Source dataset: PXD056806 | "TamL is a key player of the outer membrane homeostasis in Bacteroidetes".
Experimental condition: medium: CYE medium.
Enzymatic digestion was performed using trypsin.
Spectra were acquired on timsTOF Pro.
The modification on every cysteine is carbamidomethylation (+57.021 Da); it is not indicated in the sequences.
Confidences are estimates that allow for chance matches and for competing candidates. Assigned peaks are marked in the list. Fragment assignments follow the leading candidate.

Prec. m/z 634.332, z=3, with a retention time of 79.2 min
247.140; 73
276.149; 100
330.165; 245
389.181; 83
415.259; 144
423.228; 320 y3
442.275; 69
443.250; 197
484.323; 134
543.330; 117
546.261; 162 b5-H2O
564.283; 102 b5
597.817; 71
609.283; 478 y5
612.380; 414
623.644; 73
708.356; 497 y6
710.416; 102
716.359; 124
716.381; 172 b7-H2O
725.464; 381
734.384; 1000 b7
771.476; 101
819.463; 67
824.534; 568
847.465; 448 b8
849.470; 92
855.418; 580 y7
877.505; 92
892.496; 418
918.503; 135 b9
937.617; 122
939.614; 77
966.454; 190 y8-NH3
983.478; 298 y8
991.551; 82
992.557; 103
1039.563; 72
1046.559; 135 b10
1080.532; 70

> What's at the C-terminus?
Lysine (K).

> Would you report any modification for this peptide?
The answer is no.

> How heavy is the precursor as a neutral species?
In daltons, 1899.974, from (m/z − 1.00728) × 3.

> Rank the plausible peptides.
1. HPLTDIGLAQFVADFEK: very strong
Looks chimeric with: TDLIVIQPLVR (2+, m/z 633.89): b3 330.165, b4 443.250, y4 484.323, y5 612.380, y6 725.464, y7 824.534, y8 937.617